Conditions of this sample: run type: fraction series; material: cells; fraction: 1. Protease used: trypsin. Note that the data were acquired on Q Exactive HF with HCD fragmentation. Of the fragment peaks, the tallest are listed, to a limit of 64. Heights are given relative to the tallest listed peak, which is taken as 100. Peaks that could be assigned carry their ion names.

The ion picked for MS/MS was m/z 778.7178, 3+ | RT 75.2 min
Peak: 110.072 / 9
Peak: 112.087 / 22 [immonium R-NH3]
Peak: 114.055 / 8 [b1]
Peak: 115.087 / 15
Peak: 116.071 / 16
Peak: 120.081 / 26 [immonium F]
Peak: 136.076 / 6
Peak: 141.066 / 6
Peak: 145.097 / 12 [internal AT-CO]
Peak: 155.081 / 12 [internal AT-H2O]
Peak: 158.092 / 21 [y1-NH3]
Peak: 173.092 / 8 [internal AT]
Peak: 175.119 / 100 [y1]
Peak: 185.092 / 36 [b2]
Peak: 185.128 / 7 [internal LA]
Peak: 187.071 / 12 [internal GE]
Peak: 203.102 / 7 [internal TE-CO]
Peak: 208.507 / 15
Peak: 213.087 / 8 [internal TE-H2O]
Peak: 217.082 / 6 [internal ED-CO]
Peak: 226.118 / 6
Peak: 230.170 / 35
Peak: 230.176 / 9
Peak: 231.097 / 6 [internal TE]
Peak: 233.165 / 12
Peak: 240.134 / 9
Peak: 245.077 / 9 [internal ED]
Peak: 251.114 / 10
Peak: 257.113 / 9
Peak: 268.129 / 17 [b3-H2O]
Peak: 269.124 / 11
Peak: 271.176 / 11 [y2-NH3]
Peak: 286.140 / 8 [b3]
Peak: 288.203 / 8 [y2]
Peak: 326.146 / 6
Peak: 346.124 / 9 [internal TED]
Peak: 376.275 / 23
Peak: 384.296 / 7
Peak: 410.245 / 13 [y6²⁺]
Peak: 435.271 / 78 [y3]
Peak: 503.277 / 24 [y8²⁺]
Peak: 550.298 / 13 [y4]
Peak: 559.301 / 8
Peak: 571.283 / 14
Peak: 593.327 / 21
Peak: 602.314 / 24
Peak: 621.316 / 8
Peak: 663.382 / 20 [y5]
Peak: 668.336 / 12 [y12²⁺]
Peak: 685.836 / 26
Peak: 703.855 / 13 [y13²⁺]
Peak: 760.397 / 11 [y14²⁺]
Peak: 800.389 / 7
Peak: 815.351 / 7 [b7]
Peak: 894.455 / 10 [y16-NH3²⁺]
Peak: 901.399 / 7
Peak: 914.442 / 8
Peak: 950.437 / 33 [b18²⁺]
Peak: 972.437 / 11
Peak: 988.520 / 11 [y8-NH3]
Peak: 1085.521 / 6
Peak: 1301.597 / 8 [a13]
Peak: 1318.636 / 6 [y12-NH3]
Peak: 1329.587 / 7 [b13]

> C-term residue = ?
Arginine, R.

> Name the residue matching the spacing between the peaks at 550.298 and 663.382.
The residue mass of leucine or isoleucine (L/I) is 113.084, which matches the gap of 113.084.

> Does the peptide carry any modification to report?
Yes, the peptide carries acetylation on the N-terminus.

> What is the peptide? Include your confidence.
(+42.01)-AATEDERLAGSGEGERLDFLR
Estimated confidence: 0.99

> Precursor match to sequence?
From the calculated m/z, 778.7155, an error of +2.9 ppm follows.